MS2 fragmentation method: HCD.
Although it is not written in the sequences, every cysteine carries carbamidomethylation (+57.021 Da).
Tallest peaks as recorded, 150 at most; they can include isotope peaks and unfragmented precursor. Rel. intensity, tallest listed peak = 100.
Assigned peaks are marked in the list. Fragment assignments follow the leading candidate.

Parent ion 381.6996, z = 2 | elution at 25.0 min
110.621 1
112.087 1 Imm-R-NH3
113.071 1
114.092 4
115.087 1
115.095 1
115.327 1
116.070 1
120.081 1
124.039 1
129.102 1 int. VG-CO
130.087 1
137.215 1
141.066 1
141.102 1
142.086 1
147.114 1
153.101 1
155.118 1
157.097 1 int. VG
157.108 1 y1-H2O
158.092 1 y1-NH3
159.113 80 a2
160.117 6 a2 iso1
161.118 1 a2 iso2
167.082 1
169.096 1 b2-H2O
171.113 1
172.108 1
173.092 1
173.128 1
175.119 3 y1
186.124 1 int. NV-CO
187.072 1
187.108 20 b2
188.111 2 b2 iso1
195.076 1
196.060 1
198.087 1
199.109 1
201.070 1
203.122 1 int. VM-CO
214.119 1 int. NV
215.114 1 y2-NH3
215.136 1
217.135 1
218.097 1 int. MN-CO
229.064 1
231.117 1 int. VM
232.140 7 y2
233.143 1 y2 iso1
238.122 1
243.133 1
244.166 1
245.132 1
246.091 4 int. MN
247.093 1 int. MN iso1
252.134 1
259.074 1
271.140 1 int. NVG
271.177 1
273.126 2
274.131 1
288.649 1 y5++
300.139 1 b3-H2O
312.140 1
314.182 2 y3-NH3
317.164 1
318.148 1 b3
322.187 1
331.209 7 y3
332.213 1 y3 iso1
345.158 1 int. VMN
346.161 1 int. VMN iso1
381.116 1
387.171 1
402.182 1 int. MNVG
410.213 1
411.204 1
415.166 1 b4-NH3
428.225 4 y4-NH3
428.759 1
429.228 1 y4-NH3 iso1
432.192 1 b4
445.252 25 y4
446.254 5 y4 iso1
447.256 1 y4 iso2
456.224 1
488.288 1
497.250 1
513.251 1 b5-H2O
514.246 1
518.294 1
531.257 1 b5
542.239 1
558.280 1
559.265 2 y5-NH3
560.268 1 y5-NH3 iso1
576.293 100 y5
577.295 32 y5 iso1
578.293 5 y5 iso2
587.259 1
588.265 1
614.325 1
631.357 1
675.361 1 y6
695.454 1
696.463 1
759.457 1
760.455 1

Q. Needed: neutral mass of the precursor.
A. The value is 761.385 Da, the product of (m/z − 1.00728) and 2.

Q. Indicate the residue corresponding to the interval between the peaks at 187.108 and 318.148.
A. The distance between the peaks is 131.040, which fits the residue mass of methionine (M), 131.040.

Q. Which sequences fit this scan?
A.
#1 SVMNVGR | high, 99%

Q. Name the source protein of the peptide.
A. Ropporin-1A (ROPN1, Q9HAT0), residues 106 to 112 (not unique: other genes encoding it, 1).

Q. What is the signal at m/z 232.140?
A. m/z 232.140 is assigned as y2, that is, the last 2 residues (GR), charge 1+.

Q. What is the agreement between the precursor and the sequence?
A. From the calculated m/z, 381.7000, an error of -1.0 ppm follows.